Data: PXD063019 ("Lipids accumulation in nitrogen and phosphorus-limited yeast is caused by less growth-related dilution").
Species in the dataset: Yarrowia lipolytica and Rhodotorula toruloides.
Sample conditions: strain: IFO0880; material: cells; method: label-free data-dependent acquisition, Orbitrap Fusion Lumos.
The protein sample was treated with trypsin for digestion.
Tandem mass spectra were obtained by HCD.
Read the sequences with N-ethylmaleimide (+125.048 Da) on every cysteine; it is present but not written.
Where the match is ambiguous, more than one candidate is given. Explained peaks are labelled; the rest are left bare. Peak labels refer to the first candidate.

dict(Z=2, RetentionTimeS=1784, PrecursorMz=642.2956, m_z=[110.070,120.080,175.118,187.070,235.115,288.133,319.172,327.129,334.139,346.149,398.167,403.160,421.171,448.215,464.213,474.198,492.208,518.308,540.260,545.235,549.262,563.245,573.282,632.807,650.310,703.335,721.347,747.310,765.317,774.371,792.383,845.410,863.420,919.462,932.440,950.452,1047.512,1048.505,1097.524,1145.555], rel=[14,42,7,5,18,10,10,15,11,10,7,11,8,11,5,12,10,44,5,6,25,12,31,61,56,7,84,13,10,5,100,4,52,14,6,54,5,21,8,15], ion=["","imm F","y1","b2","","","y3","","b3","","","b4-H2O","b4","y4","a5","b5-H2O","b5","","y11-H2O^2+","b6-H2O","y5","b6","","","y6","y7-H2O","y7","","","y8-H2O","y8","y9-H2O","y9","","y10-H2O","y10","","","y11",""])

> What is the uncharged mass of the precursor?
1282.577 Da = 2 × (m/z − 1.00728).

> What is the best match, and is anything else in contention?
ADFSAAATTESGR
Estimated confidence: 99%
Next best: none

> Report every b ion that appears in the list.
b2, b3, b4, b5 and b6.

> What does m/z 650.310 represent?
m/z 650.310 represents y6, namely the last 6 residues (TTESGR), charge 1+.